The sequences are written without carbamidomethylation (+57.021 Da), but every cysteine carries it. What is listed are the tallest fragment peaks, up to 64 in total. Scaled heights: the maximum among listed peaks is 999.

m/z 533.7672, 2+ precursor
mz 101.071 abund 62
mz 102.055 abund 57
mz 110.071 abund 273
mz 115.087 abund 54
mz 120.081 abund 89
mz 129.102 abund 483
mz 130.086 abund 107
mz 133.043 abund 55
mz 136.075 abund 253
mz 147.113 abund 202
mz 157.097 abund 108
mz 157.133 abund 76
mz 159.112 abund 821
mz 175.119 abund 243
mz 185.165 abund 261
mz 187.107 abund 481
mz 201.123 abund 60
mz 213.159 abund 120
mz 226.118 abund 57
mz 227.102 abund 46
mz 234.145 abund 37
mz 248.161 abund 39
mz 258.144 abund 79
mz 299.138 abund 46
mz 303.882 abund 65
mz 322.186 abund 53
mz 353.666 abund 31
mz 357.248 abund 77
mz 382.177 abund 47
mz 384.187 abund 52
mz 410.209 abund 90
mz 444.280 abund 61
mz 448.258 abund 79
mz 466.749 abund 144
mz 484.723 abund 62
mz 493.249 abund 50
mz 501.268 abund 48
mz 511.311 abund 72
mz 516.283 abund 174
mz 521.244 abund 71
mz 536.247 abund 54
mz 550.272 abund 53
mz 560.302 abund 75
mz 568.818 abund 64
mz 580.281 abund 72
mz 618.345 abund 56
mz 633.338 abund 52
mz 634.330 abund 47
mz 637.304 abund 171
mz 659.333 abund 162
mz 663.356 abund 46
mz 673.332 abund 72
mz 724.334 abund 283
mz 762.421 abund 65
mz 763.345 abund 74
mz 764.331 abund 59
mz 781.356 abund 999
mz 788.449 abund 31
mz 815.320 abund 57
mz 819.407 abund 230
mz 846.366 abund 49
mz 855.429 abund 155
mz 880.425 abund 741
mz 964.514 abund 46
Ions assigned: immonium Q at 101.071; int VG-CO at 129.102; int VG at 157.097; a2+ at 159.112; y1+ at 175.119; b2+ at 187.107; y6-H2O++ at 353.666; y7-H2O++ at 382.177; y3+ at 493.249; y4+ at 580.281; y5+ at 637.304; y6+ at 724.334; y7-H2O+ at 763.345; y7-NH3+ at 764.331; y7+ at 781.356; y8+ at 880.425
Leading candidate: SVVGSGSW[Trp->Kynurenin]QR 0.90
Calculated monoisotopic mass: 1065.5203 Da
Precursor error: -0.4 ppm
Matched intensity: 53%
Bonds covered: 7 of 9
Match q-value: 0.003
Species: Homo sapiens
Stretches of unproven order: S1-V2, W8-Q9

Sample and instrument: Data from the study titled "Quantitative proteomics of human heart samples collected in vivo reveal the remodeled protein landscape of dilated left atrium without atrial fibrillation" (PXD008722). Derived from Homo sapiens. Conditions of this sample: material: right atrium biopsy; clinical group: mitral valve regurgitation; fraction: 2. The protease used was trypsin. The instrument in this experiment was Q Exactive; ions were fragmented by HCD.